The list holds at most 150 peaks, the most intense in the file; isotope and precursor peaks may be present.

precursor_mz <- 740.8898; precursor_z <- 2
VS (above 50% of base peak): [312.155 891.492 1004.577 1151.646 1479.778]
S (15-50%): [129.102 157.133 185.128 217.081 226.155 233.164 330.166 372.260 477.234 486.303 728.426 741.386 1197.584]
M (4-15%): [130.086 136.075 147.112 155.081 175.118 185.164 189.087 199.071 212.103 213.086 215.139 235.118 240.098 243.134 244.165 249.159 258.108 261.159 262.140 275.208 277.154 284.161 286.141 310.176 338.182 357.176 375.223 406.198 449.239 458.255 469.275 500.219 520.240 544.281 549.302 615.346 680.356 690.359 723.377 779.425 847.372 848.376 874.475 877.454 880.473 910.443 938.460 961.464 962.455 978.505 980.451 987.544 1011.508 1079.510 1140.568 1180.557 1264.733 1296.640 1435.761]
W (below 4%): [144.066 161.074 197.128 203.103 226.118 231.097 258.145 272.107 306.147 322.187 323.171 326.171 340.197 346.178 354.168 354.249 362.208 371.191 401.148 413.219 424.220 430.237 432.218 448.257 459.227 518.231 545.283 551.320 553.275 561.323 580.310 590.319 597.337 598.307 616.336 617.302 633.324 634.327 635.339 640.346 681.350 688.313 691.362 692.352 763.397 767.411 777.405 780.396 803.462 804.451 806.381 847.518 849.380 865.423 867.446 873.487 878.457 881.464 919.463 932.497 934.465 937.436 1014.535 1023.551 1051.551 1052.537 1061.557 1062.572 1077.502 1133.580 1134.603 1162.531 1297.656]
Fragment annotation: y1 +K = 147.112, y2 +Y = 310.176, y4 +QL = 551.320, y5 +E = 680.356, y6 +V = 779.425, y7 +T = 880.473, y8 +M = 1011.508, y9 +E = 1140.568, y10 +G = 1197.584, y11 +V = 1296.640, b2 +AI = 185.128, y1-H2O = 129.102, y1-NH3 = 130.086, y10-NH3 = 1180.557, a2 = 157.133, immonium Y = 136.075
Proposed sequence: AIVGEMTVEQLYK - 0.90
Elemental formula: C66H109N15O21S | Calculated monoisotopic mass: 1479.7643 Da | Intensity explained: 13% | Cleavages seen: 10 of 12 | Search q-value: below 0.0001 | Precursor neutral mass: 1479.765 Da
Likely co-fragmented peptide: DTLFIYLENPKK [z=2] - b2 = 217.081, y2 = 275.208, b3 = 330.166, y3 = 372.260, b4 = 477.234, y4 = 486.303, b5 = 590.319, y5 = 615.346, y6 = 728.426, y7 = 891.492, y8 = 1004.577, y9 = 1151.646, y10 = 1264.733

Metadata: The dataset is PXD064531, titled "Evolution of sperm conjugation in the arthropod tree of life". Proteolysis was carried out with trypsin. Instrument used: Orbitrap Fusion Lumos.